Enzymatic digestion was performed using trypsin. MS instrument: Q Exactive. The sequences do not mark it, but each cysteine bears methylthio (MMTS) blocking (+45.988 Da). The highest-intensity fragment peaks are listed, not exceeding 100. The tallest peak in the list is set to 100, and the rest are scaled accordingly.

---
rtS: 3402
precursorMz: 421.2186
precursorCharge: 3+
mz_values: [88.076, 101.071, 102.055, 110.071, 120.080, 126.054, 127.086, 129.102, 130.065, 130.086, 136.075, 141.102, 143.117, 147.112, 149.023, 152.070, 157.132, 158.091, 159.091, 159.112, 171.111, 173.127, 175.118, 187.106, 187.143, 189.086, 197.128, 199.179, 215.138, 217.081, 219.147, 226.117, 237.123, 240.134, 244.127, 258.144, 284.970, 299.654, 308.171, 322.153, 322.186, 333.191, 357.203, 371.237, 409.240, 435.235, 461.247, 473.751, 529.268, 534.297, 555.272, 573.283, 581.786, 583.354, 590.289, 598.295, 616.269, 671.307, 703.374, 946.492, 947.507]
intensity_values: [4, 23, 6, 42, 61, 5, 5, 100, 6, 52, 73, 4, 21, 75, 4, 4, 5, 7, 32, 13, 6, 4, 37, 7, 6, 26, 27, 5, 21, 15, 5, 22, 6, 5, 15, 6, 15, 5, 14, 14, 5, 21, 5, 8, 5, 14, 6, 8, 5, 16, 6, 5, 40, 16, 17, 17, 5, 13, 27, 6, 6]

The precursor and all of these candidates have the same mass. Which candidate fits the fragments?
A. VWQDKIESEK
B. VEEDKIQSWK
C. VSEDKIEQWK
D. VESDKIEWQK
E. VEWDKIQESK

Answer C: VSEDKIEQWK.

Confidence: 0.99
What each peak is:
129.102,y1-18
147.112,y1
130.086,y1-17
581.786,y9(2+)
159.091,immonium W
703.374,y5
101.071,immonium Q
333.191,y2
590.289,y4
159.112,a2
473.751,y7(2+)
187.106,b2
946.492,y7
461.247,y3
102.055,immonium E
529.268,y8-18(2+)